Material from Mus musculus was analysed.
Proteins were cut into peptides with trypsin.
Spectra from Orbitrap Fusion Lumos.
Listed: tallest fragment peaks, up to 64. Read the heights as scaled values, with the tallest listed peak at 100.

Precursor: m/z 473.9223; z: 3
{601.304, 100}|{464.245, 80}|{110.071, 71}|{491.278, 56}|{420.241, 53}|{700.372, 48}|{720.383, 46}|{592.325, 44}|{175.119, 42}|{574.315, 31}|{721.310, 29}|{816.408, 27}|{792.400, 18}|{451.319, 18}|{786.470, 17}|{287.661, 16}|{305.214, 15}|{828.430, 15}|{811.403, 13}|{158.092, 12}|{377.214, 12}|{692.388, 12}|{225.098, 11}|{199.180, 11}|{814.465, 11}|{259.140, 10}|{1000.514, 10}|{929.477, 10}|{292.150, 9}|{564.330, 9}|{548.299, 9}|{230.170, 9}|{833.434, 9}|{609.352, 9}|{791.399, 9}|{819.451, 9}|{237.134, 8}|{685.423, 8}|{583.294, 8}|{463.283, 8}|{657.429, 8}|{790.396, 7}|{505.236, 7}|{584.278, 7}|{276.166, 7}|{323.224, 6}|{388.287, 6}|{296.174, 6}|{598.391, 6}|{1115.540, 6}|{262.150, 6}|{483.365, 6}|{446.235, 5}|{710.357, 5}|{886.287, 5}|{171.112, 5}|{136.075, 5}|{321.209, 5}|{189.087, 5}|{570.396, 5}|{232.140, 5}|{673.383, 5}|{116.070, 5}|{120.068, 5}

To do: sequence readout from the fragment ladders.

Precursor m/z 473.9223 at 3+ works out to 1418.745 Da neutral mass.

We read the y series from the C-terminus, starting from water plus a proton (19.018):
y1 175.119: +156.101 = R
y2 276.166: +101.047 = T
y3 377.214: +101.048 = T
y4 464.245: +87.031 = S
y5 601.304: +137.059 = H
y6 700.372: +99.068 = V
y7 828.430: +128.058 = Q
y8 929.477: +101.047 = T
y9 1000.514: +71.037 = A
Interval from the last y ion to the full peptide (MH+): 419.24 = D with the terminal +304.21

b series, N-terminal end first, starting from the mass of a proton (1.007):
b1 420.241: +419.234 = D with the terminal +304.21
b2 491.278: +71.037 = A
b3 592.325: +101.047 = T
b4 720.383: +128.058 = Q
b5 819.451: +99.068 = V

Calculated mass 1418.744 Da; matched peptide [+304.2071]-DATQVHSTTR.

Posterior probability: 0.99
Peak identities:
110.071 → imm. H
158.092 → y1-17
175.119 → y1
189.087 → int ST
225.098 → int HS
237.134 → int VH
259.140 → y2-17
276.166 → y2
292.150 → y5-18^2
305.214 → intact tag
377.214 → y3
420.241 → b1
446.235 → y4-18
463.283 → a2
464.245 → y4
491.278 → b2
564.330 → a3
574.315 → b3-18
583.294 → y5-18
584.278 → y5-17
592.325 → b3
601.304 → y5
692.388 → a4
700.372 → y6
720.383 → b4
811.403 → y7-17
819.451 → b5
828.430 → y7
929.477 → y8
1000.514 → y9